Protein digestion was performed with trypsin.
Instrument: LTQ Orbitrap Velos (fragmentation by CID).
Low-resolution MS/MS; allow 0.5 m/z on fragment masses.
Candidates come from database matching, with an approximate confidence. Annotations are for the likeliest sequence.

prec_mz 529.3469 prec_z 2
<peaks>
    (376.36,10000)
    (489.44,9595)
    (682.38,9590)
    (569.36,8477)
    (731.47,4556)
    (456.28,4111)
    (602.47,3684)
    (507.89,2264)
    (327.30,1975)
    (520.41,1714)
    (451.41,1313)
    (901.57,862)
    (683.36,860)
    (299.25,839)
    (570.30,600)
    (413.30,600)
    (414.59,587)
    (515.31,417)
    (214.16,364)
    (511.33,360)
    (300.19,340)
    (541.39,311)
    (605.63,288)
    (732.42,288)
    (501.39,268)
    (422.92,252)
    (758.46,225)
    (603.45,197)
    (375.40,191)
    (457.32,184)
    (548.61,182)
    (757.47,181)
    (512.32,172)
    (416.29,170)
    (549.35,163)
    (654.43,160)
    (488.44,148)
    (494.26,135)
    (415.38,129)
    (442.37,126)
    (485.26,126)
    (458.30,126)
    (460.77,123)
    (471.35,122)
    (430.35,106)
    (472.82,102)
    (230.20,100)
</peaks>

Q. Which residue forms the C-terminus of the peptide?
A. That is lysine (K).

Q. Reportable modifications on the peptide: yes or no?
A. Yes, acetylation on the N-terminus and a TMT 6/10/11-plex tag on K7.

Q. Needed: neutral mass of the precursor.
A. It is 1056.679 Da, since (m/z − 1.00728) × 2 gives that value.

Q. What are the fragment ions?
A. 376.36 -> y1+ +K(tmt), 489.44 -> y2+ +I, 602.47 -> y3+ +L, 456.28 -> b4+, 569.36 -> b5+ +L, 682.38 -> b6+ +I, 541.39 -> a5+, 520.41 -> precursor-H2O++, 457.32 -> b4+ M+1, 570.30 -> b5+ M+1, 603.45 -> y3+ M+1, 683.36 -> b6+ M+1

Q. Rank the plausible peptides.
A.
* (ac)-VSVQLIK(tmt), good